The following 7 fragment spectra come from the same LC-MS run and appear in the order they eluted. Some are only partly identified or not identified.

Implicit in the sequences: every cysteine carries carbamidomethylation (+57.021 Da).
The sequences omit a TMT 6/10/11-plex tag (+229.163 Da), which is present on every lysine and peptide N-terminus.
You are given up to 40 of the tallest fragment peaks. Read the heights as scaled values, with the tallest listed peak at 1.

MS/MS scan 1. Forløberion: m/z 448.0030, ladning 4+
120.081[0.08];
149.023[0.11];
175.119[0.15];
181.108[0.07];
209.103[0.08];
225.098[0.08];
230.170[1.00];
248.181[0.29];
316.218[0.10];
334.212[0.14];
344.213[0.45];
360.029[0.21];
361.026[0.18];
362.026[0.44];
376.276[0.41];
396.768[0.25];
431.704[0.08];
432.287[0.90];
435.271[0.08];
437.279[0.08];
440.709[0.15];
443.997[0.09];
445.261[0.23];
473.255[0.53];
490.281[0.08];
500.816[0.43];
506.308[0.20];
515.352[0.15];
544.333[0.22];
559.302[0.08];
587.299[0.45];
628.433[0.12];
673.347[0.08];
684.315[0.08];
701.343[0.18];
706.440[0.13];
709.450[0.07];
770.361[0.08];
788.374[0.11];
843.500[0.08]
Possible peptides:
- NENNSHAFIRK at M+1, 99%
Theoretical neutral mass: 1786.9844 Da | Matched intensity: 72% | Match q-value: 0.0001 | Residues the ladder does not order: F8-R10
Fragment annotation:
| m/z | ion |
|---|---|
| 230.170 | cleaved tag |
| 432.287 | y(5)^2 |
| 473.255 | b(2) |
| 344.213 | b(1) |
| 587.299 | b(3) |
| 500.816 | y(6)^2 |
| 376.276 | y(1) |
| 396.768 | y(4)^2 |
| 445.261 | a(2) |
| 544.333 | y(7)^2 |
| 701.343 | b(4) |
| 515.352 | y(2)-17 |
| 334.212 | y(6)^3 |
| 628.433 | y(3)-17 |
| 788.374 | b(5) |
| 316.218 | a(1) |
| 559.302 | a(3) |
| 209.103 | internal-HA |
| 673.347 | a(4) |
| 120.081 | Imm-F |
| 684.315 | b(4)-17 |
| 225.098 | internal-SH |
| 770.361 | b(5)-18 |
| 181.108 | internal-HA-28 |

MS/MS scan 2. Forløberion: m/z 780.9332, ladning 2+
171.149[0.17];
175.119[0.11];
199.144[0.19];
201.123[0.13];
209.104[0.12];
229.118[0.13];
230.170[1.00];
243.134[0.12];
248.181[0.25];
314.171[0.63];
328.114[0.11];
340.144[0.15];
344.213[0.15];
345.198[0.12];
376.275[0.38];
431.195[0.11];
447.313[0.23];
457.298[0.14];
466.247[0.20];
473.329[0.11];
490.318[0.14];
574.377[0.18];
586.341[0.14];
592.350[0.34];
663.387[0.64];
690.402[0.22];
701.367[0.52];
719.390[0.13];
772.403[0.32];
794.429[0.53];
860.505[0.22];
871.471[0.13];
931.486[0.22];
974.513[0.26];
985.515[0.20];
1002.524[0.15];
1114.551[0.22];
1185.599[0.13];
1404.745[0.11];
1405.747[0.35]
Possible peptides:
- GGLEDAVNEAK, 99%
Theoretical neutral mass: 1559.8561 Da | Precursor error: -2.7 ppm | Matched intensity: 41% | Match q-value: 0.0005 | Peptide ends: one end was not made by the enzyme | Residues the ladder does not order: G1-G2
Fragment annotation:
| m/z | ion |
|---|---|
| 230.170 | cleaved tag |
| 701.367 | b(5) |
| 376.275 | y(1) |
| 772.403 | b(6) |
| 447.313 | y(2) |
| 860.505 | y(6) |
| 1114.551 | b(9) |
| 690.402 | y(4) |
| 985.515 | b(8) |
| 344.213 | b(2) |
| 457.298 | b(3) |
| 586.341 | b(4) |
| 871.471 | b(7) |
| 1185.599 | b(10) |

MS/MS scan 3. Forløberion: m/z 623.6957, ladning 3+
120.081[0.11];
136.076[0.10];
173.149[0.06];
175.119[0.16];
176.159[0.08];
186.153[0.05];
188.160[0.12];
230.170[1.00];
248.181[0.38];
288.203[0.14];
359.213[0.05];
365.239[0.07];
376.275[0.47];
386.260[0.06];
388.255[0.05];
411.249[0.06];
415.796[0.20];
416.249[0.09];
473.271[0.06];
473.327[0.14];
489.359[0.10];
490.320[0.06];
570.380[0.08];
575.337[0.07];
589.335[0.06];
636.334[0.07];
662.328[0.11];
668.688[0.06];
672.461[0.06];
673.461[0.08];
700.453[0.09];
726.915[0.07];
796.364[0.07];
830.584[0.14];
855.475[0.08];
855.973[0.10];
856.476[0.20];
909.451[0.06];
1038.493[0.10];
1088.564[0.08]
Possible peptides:
- WGYCLEPKK at M+1, 99%
Theoretical neutral mass: 1867.0635 Da | Matched intensity: 48% | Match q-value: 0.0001 | Residues the ladder does not order: P7-K8
Fragment annotation:
| m/z | ion |
|---|---|
| 230.170 | cleaved tag |
| 376.275 | y(1) |
| 415.796 | y(3)^2 |
| 830.584 | y(3) |
| 136.076 | Imm-Y |
| 1038.493 | b(6) |
| 416.249 | b(1) |
| 796.364 | b(4) |
| 636.334 | b(3) |
| 726.915 | y(8)^2 |
| 909.451 | b(5) |
| 473.271 | b(2) |
| 388.255 | a(1) |

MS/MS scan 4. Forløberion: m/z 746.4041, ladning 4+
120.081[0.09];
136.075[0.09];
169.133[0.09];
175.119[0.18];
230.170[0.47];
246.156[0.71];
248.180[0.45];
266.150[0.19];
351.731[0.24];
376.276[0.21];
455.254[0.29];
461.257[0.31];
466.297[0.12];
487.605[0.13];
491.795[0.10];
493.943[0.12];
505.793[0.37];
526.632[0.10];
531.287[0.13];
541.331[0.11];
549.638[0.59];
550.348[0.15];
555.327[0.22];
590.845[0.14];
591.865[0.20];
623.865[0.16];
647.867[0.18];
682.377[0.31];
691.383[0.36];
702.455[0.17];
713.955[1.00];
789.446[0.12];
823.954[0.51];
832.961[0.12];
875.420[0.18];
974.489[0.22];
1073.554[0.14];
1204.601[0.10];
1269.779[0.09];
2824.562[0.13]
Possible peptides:
- KN[Deamidated]GNHVANSPVSIMVVQSEIGDAR at M+1, 90%
Theoretical neutral mass: 2980.5806 Da | Matched intensity: 57% | Residues the ladder does not order: K1-N2, G3-H5, P10-V11, Q17-E19, I20-D22
Fragment annotation:
| m/z | ion |
|---|---|
| 246.156 | y(2) |
| 823.954 | b(12)-18^2 |
| 230.170 | cleaved tag |
| 505.793 | b(5)^2 |
| 691.383 | b(9)^2 |
| 461.257 | b(9)^3 |
| 682.377 | b(9)-18^2 |
| 351.731 | b(2)^2 |
| 974.489 | y(9) |
| 555.327 | b(6)^2 |
| 266.150 | y(5)^2 |
| 647.867 | b(8)^2 |
| 875.420 | y(8) |
| 175.119 | y(1) |
| 702.455 | b(2) |
| 590.845 | b(7)^2 |
| 1073.554 | y(10) |
| 531.287 | y(5) |
| 789.446 | b(11)^2 |
| 832.961 | b(12)^2 |
| 526.632 | b(11)^3 |
| 1204.601 | y(11) |

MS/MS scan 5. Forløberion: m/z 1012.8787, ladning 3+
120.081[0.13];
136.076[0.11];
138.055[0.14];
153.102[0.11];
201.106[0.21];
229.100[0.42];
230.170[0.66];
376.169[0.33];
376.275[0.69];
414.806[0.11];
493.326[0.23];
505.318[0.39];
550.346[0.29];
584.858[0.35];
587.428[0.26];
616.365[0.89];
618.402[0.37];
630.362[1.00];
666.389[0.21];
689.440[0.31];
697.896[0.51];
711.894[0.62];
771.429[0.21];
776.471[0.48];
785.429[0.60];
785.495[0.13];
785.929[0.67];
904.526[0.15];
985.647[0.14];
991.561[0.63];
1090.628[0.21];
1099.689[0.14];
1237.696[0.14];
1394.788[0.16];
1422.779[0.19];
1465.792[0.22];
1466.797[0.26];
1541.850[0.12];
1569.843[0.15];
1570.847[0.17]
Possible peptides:
- KLGVENCYFPMFVSQSALEK at M+2, 90%
Theoretical neutral mass: 3033.6276 Da | Matched intensity: 80% | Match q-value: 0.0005 | Residues the ladder does not order: L2-E5, P10-M11
Fragment annotation:
| m/z | ion |
|---|---|
| 630.362 | b(7)^2 |
| 376.275 | y(1) |
| 785.929 | b(9)^2 13C |
| 230.170 | cleaved tag |
| 991.561 | y(7) |
| 711.894 | b(8)^2 |
| 785.429 | b(9)^2 |
| 776.471 | y(5) |
| 229.100 | internal-PM |
| 505.318 | y(2) |
| 618.402 | y(3) |
| 376.169 | internal-FPM |
| 689.440 | y(4) |
| 550.346 | b(6)^2 |
| 1466.797 | y(11) 13C |
| 587.428 | b(1) |
| 493.326 | b(5)^2 |
| 1465.792 | y(11) |
| 1090.628 | y(8) |
| 201.106 | internal-PM-28 |
| 1422.779 | b(8) |
| 1570.847 | b(9) 13C |
| 1394.788 | a(8) |
| 904.526 | y(6) |
| 1569.843 | b(9) |
| 1237.696 | y(9) |
| 1099.689 | b(6) |
| 985.647 | b(5) |
| 120.081 | Imm-F |
| 1541.850 | a(9) |
| 136.076 | Imm-Y |

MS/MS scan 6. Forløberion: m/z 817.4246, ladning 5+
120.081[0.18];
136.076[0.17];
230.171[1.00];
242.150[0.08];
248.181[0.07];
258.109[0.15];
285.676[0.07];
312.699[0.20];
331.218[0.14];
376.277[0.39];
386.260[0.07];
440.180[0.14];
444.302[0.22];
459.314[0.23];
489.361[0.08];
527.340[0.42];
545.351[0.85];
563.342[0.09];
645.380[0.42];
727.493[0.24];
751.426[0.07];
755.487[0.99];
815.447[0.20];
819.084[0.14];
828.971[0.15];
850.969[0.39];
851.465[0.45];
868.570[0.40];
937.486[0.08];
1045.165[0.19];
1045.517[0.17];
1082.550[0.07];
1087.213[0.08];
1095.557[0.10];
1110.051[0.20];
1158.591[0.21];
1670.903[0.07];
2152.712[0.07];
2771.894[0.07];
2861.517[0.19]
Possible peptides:
- TLTPIIQEYFEHGDTN[Deamidated]EVAEM[Oxidation]LRDLNLGEMK at M+1, 60%
- TLTPIIQEYFEHGDTNEVAEMLRDLNLGEM[Oxidation]K at M+2, 15%
- TLTPIIQEYFEHGDTNEVAEM[Oxidation]LRDLNLGEMK at M+2, 10%
Fragment annotation, taking the likeliest candidate:
| m/z | ion |
|---|---|
| 230.171 | cleaved tag |
| 755.487 | b(5) |
| 545.351 | b(3) |
| 851.465 | b(12)^2 |
| 527.340 | b(3)-18 |
| 868.570 | b(6) |
| 376.277 | y(1) |
| 727.493 | a(5) |
| 444.302 | b(2) |
| 1110.051 | b(17)^2 |
| 120.081 | Imm-F |
| 1045.517 | b(16)^2 |
| 136.076 | Imm-Y |
| 258.109 | internal-QE |
| 331.218 | b(1) |
| 440.180 | internal-EYF |
| 242.150 | internal-IQ |
| 937.486 | b(14)^2 |

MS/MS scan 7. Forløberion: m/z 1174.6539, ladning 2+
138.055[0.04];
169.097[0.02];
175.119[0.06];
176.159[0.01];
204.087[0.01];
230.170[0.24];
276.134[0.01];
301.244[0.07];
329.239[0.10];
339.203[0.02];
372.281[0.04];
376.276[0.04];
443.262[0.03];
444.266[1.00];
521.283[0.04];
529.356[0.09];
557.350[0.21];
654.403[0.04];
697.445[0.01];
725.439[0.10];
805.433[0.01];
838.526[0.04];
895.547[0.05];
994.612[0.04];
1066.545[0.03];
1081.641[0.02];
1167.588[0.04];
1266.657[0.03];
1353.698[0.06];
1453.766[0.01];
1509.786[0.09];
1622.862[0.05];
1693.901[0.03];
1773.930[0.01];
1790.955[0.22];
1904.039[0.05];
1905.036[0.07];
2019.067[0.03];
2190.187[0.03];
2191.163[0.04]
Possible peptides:
- VDIPALGVSVTFNGQVFQAR at M+1, 99%
Theoretical neutral mass: 2346.2899 Da | Matched intensity: 92% | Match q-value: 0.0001 | Residues the ladder does not order: F12-N13, G14-V16, F17-A19
Fragment annotation:
| m/z | ion |
|---|---|
| 444.266 | b(2) |
| 230.170 | cleaved tag |
| 1790.955 | y(17) |
| 557.350 | b(3) |
| 329.239 | b(1) |
| 725.439 | b(5) |
| 529.356 | a(3) |
| 1509.786 | y(14) |
| 301.244 | a(1) |
| 1905.036 | y(18) 13C |
| 1353.698 | y(12) |
| 175.119 | y(1) |
| 895.547 | b(7) |
| 1622.862 | y(15) |
| 1904.039 | y(18) |
| 654.403 | b(4) |
| 521.283 | y(4) |
| 994.612 | b(8) |
| 1167.588 | y(10) |
| 838.526 | b(6) |
| 1066.545 | y(9) |
| 1693.901 | y(16) |
| 1266.657 | y(11) |
| 2019.067 | y(19) |
| 339.203 | internal-PALG |
| 1081.641 | b(9) |
| 169.097 | internal-PA |
| 276.134 | internal-FQ |
| 697.445 | a(5) |
| 1773.930 | y(17)-17 |
| 805.433 | y(7) |

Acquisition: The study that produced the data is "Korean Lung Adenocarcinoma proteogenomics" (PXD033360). Sample source (organism): Homo sapiens. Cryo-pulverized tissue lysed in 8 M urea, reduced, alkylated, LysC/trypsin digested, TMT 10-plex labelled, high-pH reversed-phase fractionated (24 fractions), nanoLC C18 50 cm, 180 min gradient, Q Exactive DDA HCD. Sample conditions: material: lung tissue; clinical group: never-smoker lung adenocarcinoma without EGFR or ALK alteration; extract: tryptic peptides, high-pH reversed-phase fraction, global proteome; fraction: 22. Proteins were digested with trypsin. Instrument and fragmentation method: Q Exactive, HCD.